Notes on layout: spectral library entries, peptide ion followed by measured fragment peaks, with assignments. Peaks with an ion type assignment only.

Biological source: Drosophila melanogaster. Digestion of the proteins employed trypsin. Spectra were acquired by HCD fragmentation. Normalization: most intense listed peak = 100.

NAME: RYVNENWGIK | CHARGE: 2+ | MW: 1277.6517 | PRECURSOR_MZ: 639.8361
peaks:
mz 147.113 height 100 id y1
mz 1019.473 height 95 id b8
mz 129.103 height 79 id y1-H2O
mz 776.372 height 59 id b6
mz 1104.565 height 51 id a9
mz 130.087 height 51 id y1-NH3
mz 1132.556 height 47 id b9
mz 159.092 height 47 id immonium W
mz 317.219 height 32 id y3
mz 260.198 height 23 id y2
mz 934.454 height 22 id a7
mz 662.328 height 22 id b5
mz 631.322 height 18 id precursor-NH3 2+
mz 1002.448 height 17 id b8-NH3
mz 962.450 height 15 id b7
mz 136.076 height 15 id immonium Y
mz 503.300 height 13 id y4
mz 214.119 height 13 id internal VN
mz 991.477 height 10 id a8
mz 617.343 height 10 id y5
mz 634.335 height 8 id a5
mz 244.109 height 8 id internal WG
mz 759.347 height 8 id b6-NH3
mz 419.242 height 8 id b3
mz 501.728 height 6 id b8-NH3 2+
mz 860.429 height 5 id y7
mz 112.088 height 5 id immonium R-NH3
mz 533.283 height 5 id b4
mz 242.187 height 5 id y2-H2O
mz 1115.529 height 5 id b9-NH3
mz 959.491 height 5 id y8
$$$$
Conf.: secure, 99%

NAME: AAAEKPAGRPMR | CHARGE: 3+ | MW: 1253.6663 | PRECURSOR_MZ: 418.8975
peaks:
mz 115.087 height 100 id a2
mz 392.717 height 98 id y7 2+
mz 556.806 height 89 id y10 2+
mz 143.082 height 74 id b2
mz 456.765 height 63 id y8 2+
mz 521.287 height 45 id y9 2+
mz 175.120 height 38 id y1
mz 767.403 height 26 id y7-NH3
mz 784.428 height 23 id y7
mz 592.826 height 15 id y11 2+ iso1
mz 214.119 height 15 id b3
mz 395.218 height 14 id y11 3+
mz 112.088 height 14 id immonium R-NH3
mz 592.325 height 13 id y11 2+
mz 403.214 height 13 id y3
mz 102.056 height 12 id immonium E
mz 384.205 height 11 id y7-NH3 2+
mz 371.539 height 9 id y10 3+
mz 448.252 height 9 id y8-NH3 2+
mz 512.781 height 8 id y9-H2O 2+ iso1
mz 599.312 height 7 id y5-NH3
mz 512.281 height 7 id y9-H2O 2+
mz 157.109 height 6 id y1-H2O
mz 670.351 height 6 id y6-NH3
mz 158.093 height 5 id y1-NH3
$$$$
Conf.: secure, 99%

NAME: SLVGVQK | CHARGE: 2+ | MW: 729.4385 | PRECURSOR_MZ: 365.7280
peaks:
mz 173.129 height 100 id a2
mz 530.332 height 51 id y5
mz 431.263 height 28 id y4
mz 201.124 height 24 id b2
mz 129.103 height 15 id y1-H2O
mz 258.146 height 13 id y2-NH3
mz 147.113 height 10 id y1
mz 275.173 height 10 id y2
mz 257.162 height 8 id y2-H2O
mz 130.087 height 6 id y1-NH3
mz 101.072 height 5 id immonium Q
mz 285.157 height 5 id internal GVQ
mz 384.226 height 5 id internal VGVQ
mz 157.098 height 4 id internal VG
mz 256.167 height 4 id internal VGV
mz 374.241 height 4 id y3
mz 228.135 height 4 id internal VQ
mz 185.166 height 3 id internal LV-CO
mz 356.231 height 2 id y3-H2O
mz 414.236 height 2 id y4-NH3
mz 513.303 height 1 id y5-NH3
mz 213.161 height 1 id internal LV
mz 339.204 height 1 id b4-H2O
mz 643.417 height 1 id y6
mz 357.215 height 1 id b4
$$$$
Conf.: secure, 99%